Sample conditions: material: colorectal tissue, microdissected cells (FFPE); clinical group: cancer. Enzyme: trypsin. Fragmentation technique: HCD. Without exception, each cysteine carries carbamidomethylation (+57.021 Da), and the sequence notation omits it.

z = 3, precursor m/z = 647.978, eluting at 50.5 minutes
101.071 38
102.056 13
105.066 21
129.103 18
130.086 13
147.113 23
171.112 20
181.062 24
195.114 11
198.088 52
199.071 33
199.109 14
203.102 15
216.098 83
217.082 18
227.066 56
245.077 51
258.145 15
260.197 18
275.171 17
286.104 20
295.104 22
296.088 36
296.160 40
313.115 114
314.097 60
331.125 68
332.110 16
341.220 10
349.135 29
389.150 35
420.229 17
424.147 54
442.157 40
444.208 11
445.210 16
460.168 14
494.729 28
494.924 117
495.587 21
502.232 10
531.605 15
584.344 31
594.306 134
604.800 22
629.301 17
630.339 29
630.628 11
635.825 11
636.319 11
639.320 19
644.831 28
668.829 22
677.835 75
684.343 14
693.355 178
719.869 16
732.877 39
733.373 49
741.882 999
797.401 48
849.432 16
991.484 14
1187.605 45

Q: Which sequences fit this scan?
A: EDSQPPTPVSQRSEEQK
Probability: 0.99

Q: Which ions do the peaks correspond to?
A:
ion	m/z
imm. Q	101.071
a1+	102.056
y1-H2O+	129.103
y1-NH3+	130.086
y1+	147.113
int(PT-CO)	171.112
int(PP)	195.114
int(SQ-H2O)	198.088
int(PT)	199.109
int(SQ)	216.098
a2+	217.082
b2-H2O+	227.066
b2+	245.077
y2-NH3+	258.145
y2+	275.171
int(PPT)	296.160
int(DSQ-H2O)	313.115
b3-H2O+	314.097
int(DSQ)	331.125
b3+	332.110
b4-H2O+	442.157
b4+	460.168
y10++	594.306
y11-H2O++	635.825
y11-NH3++	636.319
y11++	644.831
y12++	693.355
y13-H2O++	732.877
y13-NH3++	733.373
y13++	741.882
y14-NH3++	797.401
y15++	849.432
y8+	991.484
y10+	1187.605

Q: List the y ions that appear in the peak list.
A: y1, y2, y8, y10, y11, y12, y13 and y15.